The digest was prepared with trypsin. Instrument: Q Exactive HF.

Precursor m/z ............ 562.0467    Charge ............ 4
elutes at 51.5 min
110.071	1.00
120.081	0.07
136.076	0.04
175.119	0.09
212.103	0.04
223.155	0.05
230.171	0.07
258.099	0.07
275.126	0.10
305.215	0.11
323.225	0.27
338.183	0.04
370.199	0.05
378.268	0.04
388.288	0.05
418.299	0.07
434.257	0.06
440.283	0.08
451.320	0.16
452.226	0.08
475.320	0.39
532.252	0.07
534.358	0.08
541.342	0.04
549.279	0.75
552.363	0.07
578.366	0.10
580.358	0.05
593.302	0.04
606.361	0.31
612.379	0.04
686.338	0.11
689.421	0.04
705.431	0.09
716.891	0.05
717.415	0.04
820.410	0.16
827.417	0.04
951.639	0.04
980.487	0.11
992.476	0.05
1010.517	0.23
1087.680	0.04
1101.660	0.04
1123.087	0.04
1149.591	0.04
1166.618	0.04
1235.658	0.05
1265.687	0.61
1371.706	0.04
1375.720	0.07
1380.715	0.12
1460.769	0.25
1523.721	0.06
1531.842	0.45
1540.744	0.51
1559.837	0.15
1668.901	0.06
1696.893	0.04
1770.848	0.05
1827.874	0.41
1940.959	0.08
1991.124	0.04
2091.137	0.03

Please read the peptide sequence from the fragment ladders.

The precursor is at m/z 562.0467, its charge is 4+, and its neutral mass is 2244.158 Da.

Here is the y series, read from the C-terminus and starting from water plus a proton (19.018):
y1 175.119: +156.101 = R
y2 338.183: +163.064 = Y
y3 452.226: +114.043 = N
y4 549.279: +97.053 = P
y5 686.338: +137.059 = H
y(n) 1010.517: +324.179 = a stretch of undetermined residues
y(n) 1166.618: +156.101 = R
y(n) 1265.687: +99.069 = V
y(n) 1380.715: +115.028 = D
y(n) 1540.744: +160.029 = C(+57.02)
y(n) 1770.848: +230.104 = maybe E + T, or M + V; order not shown
y(n) 1827.874: +57.026 = G
How far from the last y ion to MH+? 417.29 = L/I with the terminal +304.21

Beginning at a proton (1.007), read the b ions from the N-terminus:
b1 418.299: +417.292 = L/I with the terminal +304.21
b2 475.320: +57.021 = G
b3 606.361: +131.041 = M
b4 705.431: +99.070 = V
b6 980.487: +275.056 = maybe C(+57.02) + D; order not shown
b8 1235.658: +255.171 = maybe R + V; order not shown
b10 1460.769: +225.111 = maybe P + Q; order not shown
b11 1559.837: +99.068 = V
b12 1696.893: +137.056 = H

Partial sequence: [TMTpro]-LGMVC[Carbamidomethyl]DVR<225.111>VHPNYR. Each L may be isoleucine.

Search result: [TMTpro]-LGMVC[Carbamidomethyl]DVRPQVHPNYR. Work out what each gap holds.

The gap of 225.111 is PQ, calculated 225.111.
Its calculated mass is 2244.158 Da, and the precursor gives 2244.158.

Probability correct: 99%
Peak assignments: y1 (175.119); y2 (338.183); y3 (452.226); y4 (549.279); y5 (686.338); y8 (1010.517); y9 (1166.618); y10 (1265.687); y11 (1380.715); y12 (1540.744); y13^2 (820.410); y14 (1770.848); y15 (1827.874); b1 (418.299); b2 (475.320); b3 (606.361); b4 (705.431); b6 (980.487); b8 (1235.658); b10 (1460.769); b11 (1559.837); b12 (1696.893); y4-NH3 (532.252); y9-NH3 (1149.591); y12-NH3 (1523.721); a3 (578.366); a11 (1531.842); a12 (1668.901); parent^2 (1123.087); internal PN (212.103); immonium H (110.071); immonium Y (136.076); cleaved tag (305.215)